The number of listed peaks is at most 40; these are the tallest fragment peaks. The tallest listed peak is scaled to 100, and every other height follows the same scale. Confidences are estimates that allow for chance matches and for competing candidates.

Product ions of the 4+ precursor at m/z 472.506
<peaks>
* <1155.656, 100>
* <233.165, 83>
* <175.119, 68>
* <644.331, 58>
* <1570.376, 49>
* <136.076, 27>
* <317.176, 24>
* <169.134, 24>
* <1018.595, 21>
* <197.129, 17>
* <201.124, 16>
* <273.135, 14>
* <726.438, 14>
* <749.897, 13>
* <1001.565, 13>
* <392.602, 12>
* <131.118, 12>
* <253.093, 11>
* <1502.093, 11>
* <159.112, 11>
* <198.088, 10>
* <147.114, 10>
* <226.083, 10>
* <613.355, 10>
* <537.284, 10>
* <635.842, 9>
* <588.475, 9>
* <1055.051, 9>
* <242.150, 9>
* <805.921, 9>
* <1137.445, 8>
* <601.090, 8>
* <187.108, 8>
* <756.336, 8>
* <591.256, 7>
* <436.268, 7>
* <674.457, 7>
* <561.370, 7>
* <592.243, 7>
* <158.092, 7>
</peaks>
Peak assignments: 175.119 y1 | 436.268 y6(2+) | 1018.595 y7 | 1155.656 y8 | 635.842 y9(2+) | 749.897 y11(2+) | 158.092 y1-17 | 613.355 y4-17 | 726.438 y5-17 | 1001.565 y7-17 | 233.165 a2 | 242.150 internal LQ | 253.093 internal DH
Putative peptide: FLQDLDHFQIWLRR (0.90)
PTMs: none
Protein match: Spectrin beta chain (A0A3Q0KNV9)
Species: Schistosoma mansoni
Observed mass: 1885.995 Da

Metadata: The sample under study is from Schistosoma mansoni. Conditions of this sample: material: esophageal fragment; time: adult, 45 days after mouse infection. Digestion: trypsin.